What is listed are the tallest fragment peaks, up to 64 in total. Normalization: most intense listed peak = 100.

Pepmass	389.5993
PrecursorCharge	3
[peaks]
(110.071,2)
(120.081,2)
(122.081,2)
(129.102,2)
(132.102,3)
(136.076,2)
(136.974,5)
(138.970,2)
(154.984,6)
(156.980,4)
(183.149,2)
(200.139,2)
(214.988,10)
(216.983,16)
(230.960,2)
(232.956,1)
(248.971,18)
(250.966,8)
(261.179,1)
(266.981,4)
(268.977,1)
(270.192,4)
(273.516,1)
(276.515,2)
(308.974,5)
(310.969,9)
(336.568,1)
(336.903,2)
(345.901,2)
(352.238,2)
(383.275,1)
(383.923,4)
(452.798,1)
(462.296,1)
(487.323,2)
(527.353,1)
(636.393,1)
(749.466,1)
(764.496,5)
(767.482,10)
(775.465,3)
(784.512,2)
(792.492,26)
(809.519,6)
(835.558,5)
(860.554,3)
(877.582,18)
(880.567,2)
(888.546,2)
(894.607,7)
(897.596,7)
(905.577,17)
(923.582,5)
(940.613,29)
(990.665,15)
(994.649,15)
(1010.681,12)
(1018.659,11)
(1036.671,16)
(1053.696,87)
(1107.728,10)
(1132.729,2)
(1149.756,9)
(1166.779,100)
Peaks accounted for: none made
Proposed sequence: unassigned
Precursor neutral mass: 1165.776 Da

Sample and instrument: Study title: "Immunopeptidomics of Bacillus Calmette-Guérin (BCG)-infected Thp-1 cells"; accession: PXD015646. Experimental condition: organism: Homo sapiens infected with Mycobacterium bovis BCG; strain: THP-1; material: macrophage-like cells (PMA-differentiated); treatment: infection with BCG-GFP; extract: HLA class I-bound peptides (W6/32 immunoprecipitation); fraction: pooled even HPLC fractions. No protease digestion was performed before the peptides were measured. MS/MS acquired on Orbitrap Fusion Lumos.